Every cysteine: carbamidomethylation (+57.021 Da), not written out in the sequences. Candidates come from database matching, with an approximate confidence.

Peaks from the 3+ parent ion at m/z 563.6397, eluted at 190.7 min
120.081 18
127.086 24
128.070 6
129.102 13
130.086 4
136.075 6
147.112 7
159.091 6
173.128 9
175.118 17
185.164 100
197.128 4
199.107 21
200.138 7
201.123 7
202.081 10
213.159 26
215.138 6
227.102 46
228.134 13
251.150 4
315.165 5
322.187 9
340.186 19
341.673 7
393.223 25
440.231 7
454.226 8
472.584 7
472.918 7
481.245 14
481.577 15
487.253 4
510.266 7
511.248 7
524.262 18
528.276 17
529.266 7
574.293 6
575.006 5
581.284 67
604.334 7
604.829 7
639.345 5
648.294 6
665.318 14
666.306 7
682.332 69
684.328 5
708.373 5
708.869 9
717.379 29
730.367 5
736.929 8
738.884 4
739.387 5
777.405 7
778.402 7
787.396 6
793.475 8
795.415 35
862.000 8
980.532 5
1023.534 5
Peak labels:
175.12	y1 +R
322.19	y2 +F
393.22	y3 +A
524.26	y4 +M
581.28	y5 +G
682.33	y6 +T
341.67	y6^2
795.42	y7 +L
980.53	y9 +GK
604.33	y11^2 +LN
717.38	y13^2 +PE
777.41	y7-H2O
708.37	y13-H2O^2
708.87	y13-NH3^2
340.19	internal-IPE
454.23	internal-PELN
511.25	internal-PELNG
639.35	internal-PELNGK
120.08	imm(F)
Proposed peptides:
- [Carbamyl]-VIPELNGKLTGMAFR [confident]
Modified residues: carbamylation on the N-terminus; Chemical formula: C75H125N21O21S; Calculated mass: 1687.9080 Da; Precursor mass error: -6.3 ppm; Matched intensity: 41%; Species: Homo sapiens; Precursor neutral mass: 1687.897 Da; Order taken from the database: V1-I2, P3-E4, L5-N6, G7-K8

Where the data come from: The sample was obtained from Homo sapiens. Sample conditions: material: glioblastoma cell line cells. Fragmentation technique: HCD.